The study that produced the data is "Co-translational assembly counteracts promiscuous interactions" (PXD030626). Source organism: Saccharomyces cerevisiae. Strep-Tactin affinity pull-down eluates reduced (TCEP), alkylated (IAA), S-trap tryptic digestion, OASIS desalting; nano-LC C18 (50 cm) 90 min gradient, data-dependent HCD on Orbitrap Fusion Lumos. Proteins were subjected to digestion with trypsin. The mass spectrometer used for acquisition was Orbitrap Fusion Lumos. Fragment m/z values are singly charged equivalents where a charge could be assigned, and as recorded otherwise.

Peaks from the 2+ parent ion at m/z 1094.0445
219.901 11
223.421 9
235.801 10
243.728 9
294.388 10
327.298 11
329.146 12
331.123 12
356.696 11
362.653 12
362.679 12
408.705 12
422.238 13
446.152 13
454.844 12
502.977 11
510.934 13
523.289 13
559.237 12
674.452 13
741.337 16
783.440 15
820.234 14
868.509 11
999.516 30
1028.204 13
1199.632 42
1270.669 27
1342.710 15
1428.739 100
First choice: SIDSGADISAASISEFLTGAFK, probability 90%
Mods: none
Calculated mass: 2186.0743 Da
Bond coverage: 7 of 21
Protein: Sulfite reductase [NADPH] flavoprotein component (MET10, P39692)
Measured neutral mass: 2186.074 Da
Labelled peaks: 1428.739 y(14) | 1199.632 y(11) | 999.516 y(9) | 1270.669 y(12) | 741.337 b(8)-H2O | 783.440 y(7) | 422.238 y(4) | 523.289 y(5) | 331.123 internal-DSGA